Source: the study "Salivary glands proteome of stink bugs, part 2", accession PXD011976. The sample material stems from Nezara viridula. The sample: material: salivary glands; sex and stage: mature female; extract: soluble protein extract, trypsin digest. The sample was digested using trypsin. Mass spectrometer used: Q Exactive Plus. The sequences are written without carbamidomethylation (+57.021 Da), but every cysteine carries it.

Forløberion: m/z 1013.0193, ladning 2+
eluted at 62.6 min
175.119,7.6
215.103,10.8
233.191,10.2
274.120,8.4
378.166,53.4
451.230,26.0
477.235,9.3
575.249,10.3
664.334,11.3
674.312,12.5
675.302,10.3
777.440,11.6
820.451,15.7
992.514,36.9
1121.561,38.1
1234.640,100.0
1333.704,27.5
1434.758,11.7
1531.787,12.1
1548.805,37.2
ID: VDYVNTVLENTLNVFER (high, 99%)
Modified residues: none | Monoisotopic mass: 2024.0215 Da | Share of listed intensity explained: 88% | Bonds covered: 11 of 16 | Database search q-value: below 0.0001 | From protein: Vacuolar protein sorting-associated protein 35 (NEZAVI_LOCUS11469, A0A9P0HJ43) | Observed mass: 2024.024 Da | Order not shown by the fragments: V1-D2, N10-L12, N13-V14, F15-E16
What each peak is:
mz,ion
175.119,y1
215.103,b2
378.166,b3
451.230,y3
477.235,b4
664.334,y5
674.312,b6-H2O
675.302,b6-NH3
992.514,y8
1121.561,y9
1234.640,y10
1333.704,y11
1434.758,y12
1531.787,y13-NH3
1548.805,y13